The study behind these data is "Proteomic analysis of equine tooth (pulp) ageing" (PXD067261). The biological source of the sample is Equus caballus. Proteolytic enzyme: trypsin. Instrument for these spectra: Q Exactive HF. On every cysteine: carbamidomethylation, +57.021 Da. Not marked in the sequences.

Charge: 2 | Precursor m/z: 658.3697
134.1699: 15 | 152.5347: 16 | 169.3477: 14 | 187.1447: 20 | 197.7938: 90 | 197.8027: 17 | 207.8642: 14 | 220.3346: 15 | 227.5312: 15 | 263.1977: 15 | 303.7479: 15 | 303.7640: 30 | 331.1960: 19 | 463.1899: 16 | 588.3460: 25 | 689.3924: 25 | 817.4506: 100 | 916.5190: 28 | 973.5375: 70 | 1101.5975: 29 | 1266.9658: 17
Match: ITQGVQTTRPSK
Estimated probability: 0.99
Modifications: none
Calculated mass: 1314.7256 Da
Intensity explained: 52%
Cleavages seen: 7 of 11
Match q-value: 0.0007
Protein match: Immmunoglobulin lambda light chain variable region (IGL, A0A0A1E487)
Location: 180-191
Species: Equus caballus
Measured neutral mass: 1314.725 Da
Peptide ends: one end was not made by the enzyme
Annotation:
- 817.4506: y7
- 973.5375: y9
- 1101.5975: y10
- 916.5190: y8
- 588.3460: y5
- 689.3924: y6
- 187.1447: a2
- 331.1960: y3